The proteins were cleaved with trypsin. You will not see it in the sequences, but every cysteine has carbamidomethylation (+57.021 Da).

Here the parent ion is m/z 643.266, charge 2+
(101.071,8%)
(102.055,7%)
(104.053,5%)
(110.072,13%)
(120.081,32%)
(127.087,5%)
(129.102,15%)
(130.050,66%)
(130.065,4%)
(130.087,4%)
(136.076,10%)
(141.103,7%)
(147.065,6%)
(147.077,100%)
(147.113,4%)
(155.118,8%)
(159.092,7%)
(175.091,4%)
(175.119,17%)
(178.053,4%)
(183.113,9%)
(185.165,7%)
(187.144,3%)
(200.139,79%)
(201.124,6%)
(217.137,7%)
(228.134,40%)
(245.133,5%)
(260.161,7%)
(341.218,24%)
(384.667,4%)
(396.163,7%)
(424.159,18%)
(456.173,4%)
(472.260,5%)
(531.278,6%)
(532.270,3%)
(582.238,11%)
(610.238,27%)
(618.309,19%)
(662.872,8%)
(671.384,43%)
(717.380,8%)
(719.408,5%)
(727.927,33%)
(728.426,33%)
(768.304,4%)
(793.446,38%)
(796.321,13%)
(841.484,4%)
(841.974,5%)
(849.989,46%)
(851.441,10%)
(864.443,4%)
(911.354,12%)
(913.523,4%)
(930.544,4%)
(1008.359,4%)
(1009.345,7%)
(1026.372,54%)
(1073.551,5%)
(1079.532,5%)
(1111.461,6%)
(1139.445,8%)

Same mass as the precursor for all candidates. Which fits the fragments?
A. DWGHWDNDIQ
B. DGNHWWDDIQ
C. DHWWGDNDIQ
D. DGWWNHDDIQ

Answer B: DGNHWWDDIQ.

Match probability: 0.99
Assignments: y_1 (147.077), y_2 (260.161), b_4 (424.159), b_5 (610.238), b_6 (796.321), b_7 (911.354), b_7++ (456.173), b_8 (1026.372), b_9 (1139.445), y_1-NH3 (130.050), b_8-H2O (1008.359), b_8-NH3 (1009.345), a_4 (396.163), a_9 (1111.461), Q immonium (101.071), H immonium (110.072), W immonium (159.092)